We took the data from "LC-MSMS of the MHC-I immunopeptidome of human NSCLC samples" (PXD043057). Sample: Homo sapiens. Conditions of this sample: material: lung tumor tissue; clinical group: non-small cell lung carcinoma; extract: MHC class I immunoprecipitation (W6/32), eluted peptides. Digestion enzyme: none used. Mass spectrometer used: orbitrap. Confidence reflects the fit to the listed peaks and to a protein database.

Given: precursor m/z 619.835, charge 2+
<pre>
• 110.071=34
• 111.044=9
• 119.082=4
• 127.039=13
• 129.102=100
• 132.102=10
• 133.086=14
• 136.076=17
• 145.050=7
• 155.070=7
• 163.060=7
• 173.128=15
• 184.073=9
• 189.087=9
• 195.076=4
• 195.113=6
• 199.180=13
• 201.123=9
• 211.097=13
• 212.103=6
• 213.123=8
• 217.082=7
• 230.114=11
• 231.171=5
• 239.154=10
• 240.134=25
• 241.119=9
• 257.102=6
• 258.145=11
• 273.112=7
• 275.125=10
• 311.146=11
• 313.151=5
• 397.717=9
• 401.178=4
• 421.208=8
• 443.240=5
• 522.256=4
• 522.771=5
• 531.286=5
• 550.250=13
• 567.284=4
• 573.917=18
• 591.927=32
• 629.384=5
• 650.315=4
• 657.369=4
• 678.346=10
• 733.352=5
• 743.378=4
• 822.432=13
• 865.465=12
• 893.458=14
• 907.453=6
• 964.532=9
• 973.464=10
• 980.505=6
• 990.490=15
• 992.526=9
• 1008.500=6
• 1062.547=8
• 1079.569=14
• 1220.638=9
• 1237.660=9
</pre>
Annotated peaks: 132.102 y1+, 231.171 y2+, 258.145 b2+, 421.208 b3+, 550.250 b4+, 678.346 b5+, 907.453 b7+, 1008.500 b8+, 240.134 b2-H2O+, 241.119 b2-NH3+, 990.490 b8-H2O+, 522.256 a4+, 980.505 a8+, 136.076 Imm-Y
Ranked matches: {"KEYEKTQTVL": "near certain, 99%"}
Mods: none | Formula: C55H91N13O19 | Theoretical neutral mass: 1237.6554 Da | Explained intensity: 20% | Bond coverage: 7 of 9 | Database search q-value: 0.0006 | From protein: Sarcolemmal membrane-associated protein (SLMAP, Q14BN4) | Protein's organism: Homo sapiens | Observed mass: 1237.655 Da | Order not shown by the fragments: K1-E2, T6-Q7